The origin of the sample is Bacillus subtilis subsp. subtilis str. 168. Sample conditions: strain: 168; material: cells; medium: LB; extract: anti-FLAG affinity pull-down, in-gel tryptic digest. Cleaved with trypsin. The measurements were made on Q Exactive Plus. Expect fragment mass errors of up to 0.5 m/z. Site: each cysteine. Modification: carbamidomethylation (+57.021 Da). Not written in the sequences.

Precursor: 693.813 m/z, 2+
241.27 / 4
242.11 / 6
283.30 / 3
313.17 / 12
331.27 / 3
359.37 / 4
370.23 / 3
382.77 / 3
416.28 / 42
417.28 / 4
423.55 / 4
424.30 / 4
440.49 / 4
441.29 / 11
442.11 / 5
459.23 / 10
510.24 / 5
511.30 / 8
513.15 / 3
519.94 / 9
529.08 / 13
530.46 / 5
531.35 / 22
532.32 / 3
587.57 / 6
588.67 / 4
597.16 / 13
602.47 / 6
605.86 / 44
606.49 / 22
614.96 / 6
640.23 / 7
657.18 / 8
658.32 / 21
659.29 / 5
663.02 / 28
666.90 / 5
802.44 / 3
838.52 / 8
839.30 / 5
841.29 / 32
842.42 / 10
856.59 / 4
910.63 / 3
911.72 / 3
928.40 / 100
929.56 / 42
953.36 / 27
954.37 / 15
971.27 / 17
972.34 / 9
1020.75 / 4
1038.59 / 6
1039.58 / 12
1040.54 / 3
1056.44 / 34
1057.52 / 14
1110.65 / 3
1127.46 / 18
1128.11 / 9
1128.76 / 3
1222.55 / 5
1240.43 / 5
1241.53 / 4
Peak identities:
416.28 → y4
531.35 → y5
841.29 → y7
928.40 → y8
1056.44 → y9
1127.46 → y10
614.96 → y11^2+
331.27 → b4
459.23 → b5
971.27 → b9
1240.43 → b12
513.15 → y5-H2O
519.94 → y9-H2O^2+
605.86 → y11-H2O^2+
242.11 → b3-H2O
313.17 → b4-H2O
441.29 → b5-H2O
953.36 → b9-H2O
1222.55 → b12-H2O
529.08 → y9^2+ or b6-NH3
417.28 → y4 M+1
532.32 → y5 M+1
842.42 → y7 M+1
929.56 → y8 M+1
972.34 → b9 M+1
1057.52 → y9 M+1
1241.53 → b12 M+1
Best hit: TGTAQSFYDGPDK, 99%
Monoisotopic mass: 1385.6099 Da
Matched intensity: 66%
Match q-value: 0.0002
Precursor neutral mass: 1385.611 Da
Residues whose order the peaks leave open: T1-G2, F7-Y8, G10-D12